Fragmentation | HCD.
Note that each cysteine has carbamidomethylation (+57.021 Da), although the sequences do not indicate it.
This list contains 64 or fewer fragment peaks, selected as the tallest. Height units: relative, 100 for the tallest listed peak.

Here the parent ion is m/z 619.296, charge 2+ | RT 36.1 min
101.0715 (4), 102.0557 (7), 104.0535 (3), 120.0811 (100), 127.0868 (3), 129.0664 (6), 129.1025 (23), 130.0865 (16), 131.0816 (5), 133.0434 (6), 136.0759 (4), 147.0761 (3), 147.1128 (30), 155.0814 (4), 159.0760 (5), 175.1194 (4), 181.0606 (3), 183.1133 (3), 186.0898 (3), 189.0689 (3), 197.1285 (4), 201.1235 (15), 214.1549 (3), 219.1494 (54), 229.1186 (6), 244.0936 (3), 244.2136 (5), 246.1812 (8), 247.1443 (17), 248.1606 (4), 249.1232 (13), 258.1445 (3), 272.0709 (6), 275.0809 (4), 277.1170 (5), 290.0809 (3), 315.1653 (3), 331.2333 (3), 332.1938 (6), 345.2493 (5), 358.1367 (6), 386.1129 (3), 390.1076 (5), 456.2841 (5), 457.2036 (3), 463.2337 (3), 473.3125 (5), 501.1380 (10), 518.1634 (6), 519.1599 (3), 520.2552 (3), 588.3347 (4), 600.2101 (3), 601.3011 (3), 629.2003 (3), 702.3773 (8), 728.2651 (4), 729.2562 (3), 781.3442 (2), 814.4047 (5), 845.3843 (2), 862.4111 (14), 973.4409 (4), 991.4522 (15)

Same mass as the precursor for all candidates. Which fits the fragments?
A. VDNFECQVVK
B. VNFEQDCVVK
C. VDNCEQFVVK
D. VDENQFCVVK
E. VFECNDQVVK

Answer: E
The b and y ion matches total 4 for A, 3 for B, 3 for C, 3 for D and 9 for E.

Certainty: 0.99
Interpreted peaks: 101.0715 -> imm(Q) | 102.0557 -> imm(E) | 120.0811 -> imm(F) | 129.1025 -> y1-18 | 130.0865 -> y1-17 | 133.0434 -> imm(C(cam)) | 147.1128 -> y1 | 219.1494 -> a2 | 244.0936 -> int(DQ) | 246.1812 -> y2 | 247.1443 -> b2 | 249.1232 -> int(FE-28) | 272.0709 -> int(EC-18) | 275.0809 -> int(CN) | 277.1170 -> int(FE) | 290.0809 -> int(EC) | 345.2493 -> y3 | 358.1367 -> int(NDQ) | 390.1076 -> int(CND) | 456.2841 -> y4-17 | 457.2036 -> int(NDQV) | 473.3125 -> y4 | 518.1634 -> int(CNDQ) | 588.3347 -> y5 | 702.3773 -> y6 | 845.3843 -> y7-17 | 862.4111 -> y7 | 973.4409 -> y8-18 | 991.4522 -> y8